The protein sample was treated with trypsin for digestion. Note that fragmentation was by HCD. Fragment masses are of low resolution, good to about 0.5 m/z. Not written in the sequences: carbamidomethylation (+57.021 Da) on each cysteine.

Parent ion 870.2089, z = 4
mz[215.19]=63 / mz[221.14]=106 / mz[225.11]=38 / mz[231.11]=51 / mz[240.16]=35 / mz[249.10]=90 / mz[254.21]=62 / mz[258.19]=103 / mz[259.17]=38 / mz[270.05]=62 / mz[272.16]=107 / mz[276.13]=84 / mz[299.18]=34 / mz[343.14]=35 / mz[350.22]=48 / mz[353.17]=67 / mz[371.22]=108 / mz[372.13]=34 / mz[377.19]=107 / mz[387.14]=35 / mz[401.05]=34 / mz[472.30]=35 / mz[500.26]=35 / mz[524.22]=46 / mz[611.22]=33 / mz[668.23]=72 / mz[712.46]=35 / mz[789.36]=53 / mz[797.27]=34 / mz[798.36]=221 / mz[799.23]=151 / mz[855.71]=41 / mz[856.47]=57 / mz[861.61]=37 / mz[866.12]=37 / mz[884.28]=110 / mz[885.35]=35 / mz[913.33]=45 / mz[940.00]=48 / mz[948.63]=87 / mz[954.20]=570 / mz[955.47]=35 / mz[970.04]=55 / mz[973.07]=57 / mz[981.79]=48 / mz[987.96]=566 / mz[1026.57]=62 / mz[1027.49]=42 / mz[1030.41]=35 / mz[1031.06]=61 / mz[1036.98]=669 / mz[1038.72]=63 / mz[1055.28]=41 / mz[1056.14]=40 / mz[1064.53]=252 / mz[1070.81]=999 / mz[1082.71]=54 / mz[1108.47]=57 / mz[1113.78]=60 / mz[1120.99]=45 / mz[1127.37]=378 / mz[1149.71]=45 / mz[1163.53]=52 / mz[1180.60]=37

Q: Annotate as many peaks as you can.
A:
- y2, 276.13
- y3, 377.19
- y4, 524.22
- y5, 611.22
- y6, 668.23
- y7, 797.27
- y8, 884.28
- y14^2+, 798.36
- y16^2+, 913.33
- y17^2+, 970.04
- y18^2+, 1026.57
- y26^3+, 954.20
- y27^3+, 987.96
- y28^3+, 1036.98
- y31^3+, 1127.37
- b3, 270.05
- b4, 371.22
- b10, 1082.71
- y2-H2O, 258.19
- b4-H2O, 353.17
- b5-H2O, 500.26
- a4, 343.14
- b10-H2O or y10-H2O, 1064.53
- b4 isotope, 372.13
- y8 isotope, 885.35

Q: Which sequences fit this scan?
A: {"VGITFTPLRPSGTVIIDDERLDVVSEGSFTEK": "99%"}

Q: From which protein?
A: Membrane protein NfeD1b (nfeD1, P54465), residues 387 to 418.

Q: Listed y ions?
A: y2, y3, y4, y5, y6, y7, y8, y14, y16, y17, y18, y26, y27, y28 and y31.